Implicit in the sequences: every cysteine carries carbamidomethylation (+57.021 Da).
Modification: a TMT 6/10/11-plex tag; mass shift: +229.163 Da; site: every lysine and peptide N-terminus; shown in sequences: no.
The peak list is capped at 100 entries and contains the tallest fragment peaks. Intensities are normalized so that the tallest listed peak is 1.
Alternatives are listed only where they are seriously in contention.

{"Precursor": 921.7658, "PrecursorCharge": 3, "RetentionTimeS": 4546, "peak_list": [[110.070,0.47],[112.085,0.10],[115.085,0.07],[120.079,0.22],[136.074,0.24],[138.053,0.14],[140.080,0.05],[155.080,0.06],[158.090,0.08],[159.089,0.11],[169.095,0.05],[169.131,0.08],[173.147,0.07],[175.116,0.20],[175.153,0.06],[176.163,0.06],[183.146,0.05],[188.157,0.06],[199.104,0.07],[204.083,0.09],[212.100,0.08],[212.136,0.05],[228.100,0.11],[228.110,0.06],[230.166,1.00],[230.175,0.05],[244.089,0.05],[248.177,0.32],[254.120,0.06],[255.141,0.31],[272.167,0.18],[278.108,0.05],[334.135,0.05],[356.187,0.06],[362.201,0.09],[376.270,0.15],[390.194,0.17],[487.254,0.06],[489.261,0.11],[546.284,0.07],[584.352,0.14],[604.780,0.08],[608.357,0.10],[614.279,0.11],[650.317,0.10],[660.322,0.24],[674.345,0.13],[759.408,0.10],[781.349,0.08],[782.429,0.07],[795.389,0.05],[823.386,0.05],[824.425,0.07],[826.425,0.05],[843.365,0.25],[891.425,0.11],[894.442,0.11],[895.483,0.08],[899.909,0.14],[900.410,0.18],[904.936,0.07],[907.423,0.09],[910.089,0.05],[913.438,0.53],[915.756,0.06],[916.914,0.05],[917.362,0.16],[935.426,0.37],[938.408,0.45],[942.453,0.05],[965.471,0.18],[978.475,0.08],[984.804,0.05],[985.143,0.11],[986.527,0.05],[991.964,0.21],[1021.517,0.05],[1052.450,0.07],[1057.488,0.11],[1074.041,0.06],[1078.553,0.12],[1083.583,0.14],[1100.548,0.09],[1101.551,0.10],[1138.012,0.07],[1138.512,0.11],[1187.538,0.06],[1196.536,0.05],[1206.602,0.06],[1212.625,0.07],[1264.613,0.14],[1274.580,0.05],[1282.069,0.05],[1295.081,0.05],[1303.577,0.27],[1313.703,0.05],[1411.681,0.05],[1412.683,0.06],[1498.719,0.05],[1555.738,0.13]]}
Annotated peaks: {"112.085": "imm R-NH3", "120.079": "imm F", "136.074": "imm Y", "158.090": "y1-NH3", "175.116": "y1", "199.104": "TP internal", "230.166": "intact tag", "255.141": "y2-NH3", "272.167": "y2", "278.108": "NY internal", "334.135": "FGE internal", "356.187": "y3-NH3", "362.201": "a1", "390.194": "b1", "487.254": "y4", "489.261": "b2", "546.284": "b3", "604.780": "b8++", "650.317": "y5", "660.322": "b4", "781.349": "y6", "795.389": "a5", "823.386": "b5", "843.365": "b13++", "894.442": "y7", "899.909": "b14++", "900.410": "b14++ isotope", "913.438": "y16++", "915.756": "parent-H2O+++", "935.426": "b15++", "938.408": "b6", "965.471": "y8", "991.964": "b16++", "1052.450": "b7", "1057.488": "b17++", "1078.553": "y9", "1138.012": "y20++", "1138.512": "y20++ isotope", "1187.538": "y21++", "1264.613": "y11", "1295.081": "b21++", "1411.681": "y12", "1412.683": "y12 isotope", "1498.719": "y13", "1555.738": "y14"}
Possible sequences:
- CVGNYDNRGSFGELALMYNTPR (99%)
PTMs: only the fixed ones
Elemental formula: C116[13C]4H184N33[15N]O37S2
Monoisotopic mass: 2762.3108 Da
Precursor mass error: -12.7 ppm
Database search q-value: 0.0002
Protein: cAMP-dependent protein kinase type II-beta regulatory subunit (Prkar2b, P31324)
Position in protein: 209-230
Species: Mus musculus
Stretches of unproven order: G12-E13, N19-T20

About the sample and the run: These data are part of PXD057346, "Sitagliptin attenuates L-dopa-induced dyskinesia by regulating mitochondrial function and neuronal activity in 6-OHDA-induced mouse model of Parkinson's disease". Taxon: Mus musculus. The sample was digested using trypsin. Setup: Orbitrap Exploris 240, HCD.